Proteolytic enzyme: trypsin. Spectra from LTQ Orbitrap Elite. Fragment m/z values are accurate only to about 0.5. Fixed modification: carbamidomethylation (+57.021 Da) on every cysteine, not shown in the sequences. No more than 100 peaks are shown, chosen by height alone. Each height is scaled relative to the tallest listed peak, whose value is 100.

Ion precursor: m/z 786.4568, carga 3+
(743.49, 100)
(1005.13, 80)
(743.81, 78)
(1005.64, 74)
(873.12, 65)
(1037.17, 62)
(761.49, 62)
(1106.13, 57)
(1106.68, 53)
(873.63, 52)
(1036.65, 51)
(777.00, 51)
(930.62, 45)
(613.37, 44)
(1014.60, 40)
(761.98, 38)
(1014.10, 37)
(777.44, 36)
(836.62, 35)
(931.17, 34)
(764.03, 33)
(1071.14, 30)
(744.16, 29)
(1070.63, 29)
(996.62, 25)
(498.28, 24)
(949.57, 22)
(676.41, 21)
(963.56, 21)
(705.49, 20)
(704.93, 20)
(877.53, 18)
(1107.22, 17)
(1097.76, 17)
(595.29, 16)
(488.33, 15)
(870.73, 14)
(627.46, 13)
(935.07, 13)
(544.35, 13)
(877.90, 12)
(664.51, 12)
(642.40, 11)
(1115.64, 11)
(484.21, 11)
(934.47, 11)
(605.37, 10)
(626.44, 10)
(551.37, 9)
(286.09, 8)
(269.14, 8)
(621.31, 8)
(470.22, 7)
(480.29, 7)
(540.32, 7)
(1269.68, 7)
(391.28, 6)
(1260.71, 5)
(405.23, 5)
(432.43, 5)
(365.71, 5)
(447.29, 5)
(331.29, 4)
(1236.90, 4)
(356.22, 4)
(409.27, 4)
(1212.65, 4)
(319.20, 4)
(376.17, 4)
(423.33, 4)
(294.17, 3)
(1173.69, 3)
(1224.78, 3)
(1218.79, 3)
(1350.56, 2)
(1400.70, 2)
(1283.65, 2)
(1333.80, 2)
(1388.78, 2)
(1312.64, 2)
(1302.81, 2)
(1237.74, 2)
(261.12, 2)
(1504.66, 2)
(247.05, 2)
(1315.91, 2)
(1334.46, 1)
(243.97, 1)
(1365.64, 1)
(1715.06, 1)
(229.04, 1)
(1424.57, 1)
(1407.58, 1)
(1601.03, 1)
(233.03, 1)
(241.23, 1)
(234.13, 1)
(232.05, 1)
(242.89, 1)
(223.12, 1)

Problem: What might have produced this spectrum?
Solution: {"ERPDDLALQTLRLPPPLTLAK": 0.99}

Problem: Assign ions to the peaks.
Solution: {"269.14": "b2-NH3+", "286.09": "b2+", "331.29": "y3+", "432.43": "y4+", "480.29": "b4-H2O+", "498.28": "b4+", "544.35": "y10-H2O++", "595.29": "b5-H2O+", "605.37": "b16+++", "613.37": "b5+", "642.40": "y6+", "704.93": "b12++", "743.49": "y20+++", "761.49": "b13++", "836.62": "y8+", "873.12": "y16++", "930.62": "y17++", "949.57": "y9+", "963.56": "b17++", "1005.13": "b18-H2O++", "1014.10": "b18++", "1036.65": "y19++", "1070.63": "b19++", "1106.13": "b20++", "1218.79": "y11+"}

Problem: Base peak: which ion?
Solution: m/z 743.49, ion y20+++, the last 20 residues (RPDDLALQTLRLPPPLTLAK), charge 3+.

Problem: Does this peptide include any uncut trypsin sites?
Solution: The peptide has 1, after R12.